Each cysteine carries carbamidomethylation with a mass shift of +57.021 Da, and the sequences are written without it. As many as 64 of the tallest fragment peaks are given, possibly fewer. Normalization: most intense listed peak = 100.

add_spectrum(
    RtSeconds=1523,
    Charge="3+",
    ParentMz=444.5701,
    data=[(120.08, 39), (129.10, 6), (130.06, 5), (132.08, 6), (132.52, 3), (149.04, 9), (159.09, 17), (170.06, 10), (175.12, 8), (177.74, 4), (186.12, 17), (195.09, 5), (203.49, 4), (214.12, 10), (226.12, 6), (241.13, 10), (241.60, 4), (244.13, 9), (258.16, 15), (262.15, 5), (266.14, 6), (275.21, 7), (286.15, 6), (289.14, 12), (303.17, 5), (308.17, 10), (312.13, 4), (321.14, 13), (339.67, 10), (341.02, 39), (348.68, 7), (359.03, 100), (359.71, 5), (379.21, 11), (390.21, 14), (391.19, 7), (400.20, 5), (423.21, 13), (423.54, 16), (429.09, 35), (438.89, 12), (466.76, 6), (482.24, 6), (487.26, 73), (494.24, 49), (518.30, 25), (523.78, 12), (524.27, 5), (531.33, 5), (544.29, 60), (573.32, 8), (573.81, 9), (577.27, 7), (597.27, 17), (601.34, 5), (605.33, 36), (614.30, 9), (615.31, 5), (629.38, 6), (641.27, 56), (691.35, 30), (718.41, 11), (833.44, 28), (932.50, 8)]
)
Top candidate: WVNVDLSGGEKK (prob. 99%)
Modified residues: none | Elemental formula: C59H94N16O19 | Share of listed intensity explained: 25% | Backbone bonds with an ion: 8 of 11 | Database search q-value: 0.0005 | Protein match: Vegetative protein 296 (sufC2, A0A0D8FY49) | Organism: Ferrimicrobium acidiphilum
Peak annotations:
ion	m/z
y1-H2O+	129.10
imm(W)	159.09
a2+	258.16
y2+	275.21
b2+	286.15
y6++	303.17
y7++	359.71
b3+	400.20
parent-NH3+++	438.89
y9++	466.76
b4-NH3+	482.24
y5+	518.30
y10++	523.78
y11++	573.32
y11++ 13C	573.81
b5-NH3+	597.27
y6+	605.33
b5+	614.30
y7+	718.41
y8+	833.44
y9+	932.50
Likely co-fragmented peptide: HGIADM[+15.9949]FGPQSR (3+, m/z 444.54): y1+ 175.12, b2+ 195.09, y2+ 262.15, b3+ 308.17, b4+ 379.21, y3+ 390.21, y4+ 487.26, b5+ 494.24, y5+ 544.29, b6+ 641.27, y6+ 691.35

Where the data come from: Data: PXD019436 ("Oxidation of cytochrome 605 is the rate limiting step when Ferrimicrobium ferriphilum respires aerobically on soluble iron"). Sample source (organism): Ferrimicrobium acidiphilum DSM 19497. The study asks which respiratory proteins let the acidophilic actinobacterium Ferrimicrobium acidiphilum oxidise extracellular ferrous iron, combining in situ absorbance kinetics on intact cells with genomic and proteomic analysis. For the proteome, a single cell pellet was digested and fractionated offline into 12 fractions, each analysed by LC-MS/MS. The sample: strain: DSM 19497; material: cells. Digested with trypsin. Recorded with HCD fragmentation (instrument: Orbitrap Fusion).